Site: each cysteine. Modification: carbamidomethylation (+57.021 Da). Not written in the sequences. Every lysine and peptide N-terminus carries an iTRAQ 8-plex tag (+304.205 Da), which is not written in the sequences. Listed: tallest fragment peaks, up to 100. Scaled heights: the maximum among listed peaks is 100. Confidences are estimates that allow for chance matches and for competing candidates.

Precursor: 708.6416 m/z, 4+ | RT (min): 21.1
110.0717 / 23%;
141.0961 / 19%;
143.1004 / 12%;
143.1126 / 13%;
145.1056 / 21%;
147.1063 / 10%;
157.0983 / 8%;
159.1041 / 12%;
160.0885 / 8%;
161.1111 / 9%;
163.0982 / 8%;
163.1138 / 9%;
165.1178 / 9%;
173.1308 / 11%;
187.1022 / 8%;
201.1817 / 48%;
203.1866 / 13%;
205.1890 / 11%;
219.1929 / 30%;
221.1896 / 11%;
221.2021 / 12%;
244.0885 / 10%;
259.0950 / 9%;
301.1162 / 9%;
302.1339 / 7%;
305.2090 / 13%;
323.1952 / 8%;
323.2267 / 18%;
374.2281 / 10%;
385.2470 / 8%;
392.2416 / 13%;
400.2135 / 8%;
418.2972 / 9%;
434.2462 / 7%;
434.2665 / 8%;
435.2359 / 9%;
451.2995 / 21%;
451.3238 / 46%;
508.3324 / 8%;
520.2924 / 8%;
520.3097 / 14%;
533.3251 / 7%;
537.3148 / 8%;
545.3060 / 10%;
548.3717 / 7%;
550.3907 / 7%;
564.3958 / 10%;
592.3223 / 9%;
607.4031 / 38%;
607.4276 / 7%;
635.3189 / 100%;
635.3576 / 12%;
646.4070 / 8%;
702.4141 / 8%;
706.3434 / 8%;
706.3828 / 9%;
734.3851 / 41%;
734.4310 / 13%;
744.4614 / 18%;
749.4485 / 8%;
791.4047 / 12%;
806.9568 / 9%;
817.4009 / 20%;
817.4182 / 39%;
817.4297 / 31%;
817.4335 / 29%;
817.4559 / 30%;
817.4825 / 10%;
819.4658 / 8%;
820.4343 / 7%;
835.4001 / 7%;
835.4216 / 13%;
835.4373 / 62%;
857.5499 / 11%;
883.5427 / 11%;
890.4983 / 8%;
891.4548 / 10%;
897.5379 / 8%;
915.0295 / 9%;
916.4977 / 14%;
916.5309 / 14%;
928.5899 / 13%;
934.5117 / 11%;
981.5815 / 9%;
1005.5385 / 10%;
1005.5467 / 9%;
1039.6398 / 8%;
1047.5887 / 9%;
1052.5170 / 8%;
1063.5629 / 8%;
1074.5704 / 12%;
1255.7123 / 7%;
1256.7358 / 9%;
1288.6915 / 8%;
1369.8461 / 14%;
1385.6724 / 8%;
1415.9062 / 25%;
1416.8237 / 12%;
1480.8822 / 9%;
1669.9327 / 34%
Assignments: 110.0717 [H immonium], 305.2090 [cleaved tag], 392.2416 [b(1)], 451.3238 [y(1)], 520.3097 [b(3)], 550.3907 [y(2)], 607.4031 [y(3)], 635.3189 [b(4)], 734.3851 [b(5)], 744.4614 [y(4)], 749.4485 [y(11)++], 817.4335 [b(6)-H2O], 835.4373 [b(6)], 857.5499 [y(5)], 916.4977 [b(7)-H2O], 928.5899 [y(6)], 934.5117 [b(7)], 1005.5467 [b(8)], 1039.6398 [y(7)-NH3], 1074.5704 [b(9)-H2O], 1256.7358 [y(9)], 1369.8461 [y(10)], 1480.8822 [y(11)-NH3]
Sequence: SGADVTVASAGNQLTVQALHGVK
Match confidence: 0.99
Modifications: only the fixed ones | Molecular formula: C108[13C]14H207N35[15N]2O39 | Monoisotopic mass: 2830.5762 Da | Intensity explained: 36% | Cleavages seen: 16 of 22 | Measured neutral mass: 2830.537 Da

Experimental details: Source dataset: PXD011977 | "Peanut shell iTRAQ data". Species sampled: Arachis hypogaea. Sample details: run type: fraction series; material: shell; extract: high-pH reversed-phase peptide fraction; itraq channels: mixed treatment conditions. Digestion: trypsin. The data come from TripleTOF 5600.